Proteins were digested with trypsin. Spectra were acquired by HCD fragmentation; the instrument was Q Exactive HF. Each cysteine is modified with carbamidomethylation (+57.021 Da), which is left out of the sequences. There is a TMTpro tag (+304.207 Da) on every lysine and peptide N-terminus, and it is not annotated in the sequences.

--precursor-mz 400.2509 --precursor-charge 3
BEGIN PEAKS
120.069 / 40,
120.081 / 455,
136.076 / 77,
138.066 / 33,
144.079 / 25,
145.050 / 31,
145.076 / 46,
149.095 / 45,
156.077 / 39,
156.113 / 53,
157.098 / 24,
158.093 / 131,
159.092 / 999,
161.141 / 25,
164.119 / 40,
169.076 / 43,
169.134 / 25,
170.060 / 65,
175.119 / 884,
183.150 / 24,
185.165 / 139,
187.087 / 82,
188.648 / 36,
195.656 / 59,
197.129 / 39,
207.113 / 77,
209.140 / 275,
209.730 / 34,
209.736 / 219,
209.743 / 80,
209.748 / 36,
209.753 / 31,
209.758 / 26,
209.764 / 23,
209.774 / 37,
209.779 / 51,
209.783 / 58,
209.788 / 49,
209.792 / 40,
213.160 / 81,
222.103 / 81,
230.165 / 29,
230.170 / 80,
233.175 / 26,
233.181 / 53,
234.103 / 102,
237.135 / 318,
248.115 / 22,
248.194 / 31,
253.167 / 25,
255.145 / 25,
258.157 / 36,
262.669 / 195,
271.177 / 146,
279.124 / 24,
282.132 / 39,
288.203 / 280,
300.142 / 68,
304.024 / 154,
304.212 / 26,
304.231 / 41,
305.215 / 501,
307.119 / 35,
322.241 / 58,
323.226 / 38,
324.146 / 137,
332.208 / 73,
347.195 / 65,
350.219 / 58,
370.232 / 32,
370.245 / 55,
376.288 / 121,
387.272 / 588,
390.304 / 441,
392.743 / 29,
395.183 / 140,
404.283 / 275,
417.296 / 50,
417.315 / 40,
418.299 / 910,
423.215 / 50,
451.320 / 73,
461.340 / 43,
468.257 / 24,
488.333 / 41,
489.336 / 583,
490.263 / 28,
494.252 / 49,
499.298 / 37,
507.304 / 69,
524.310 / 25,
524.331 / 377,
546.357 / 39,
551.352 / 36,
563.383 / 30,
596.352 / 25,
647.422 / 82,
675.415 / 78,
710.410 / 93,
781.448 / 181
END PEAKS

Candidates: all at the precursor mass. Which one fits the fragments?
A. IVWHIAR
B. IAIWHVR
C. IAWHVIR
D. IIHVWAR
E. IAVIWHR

IAWHVIR (C). b and y ions with a match: 3 for A, 5 for B, 10 for C, 3 for D and 5 for E.

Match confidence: very strong, 99%
Marked peaks: y1-NH3 (158.093), immonium W (159.092), y1 (175.119), internal-VI-CO (185.165), internal-HV-CO (209.140), internal-VI (213.160), internal-HV (237.135), y4^2+ (262.669), y2-NH3 (271.177), y2 (288.203), cleaved tag (305.215), internal-WH (324.146), y5-NH3^2+ (347.195), internal-HVI (350.219), y3-NH3 (370.245), y3 (387.272), a1 (390.304), internal-AWH (395.183), b1 (418.299), internal-WHV (423.215), a2 (461.340), b2 (489.336), internal-AWHV (494.252), y4-NH3 (507.304), y4 (524.331), a3 (647.422), b3 (675.415), y5 (710.410), y6 (781.448)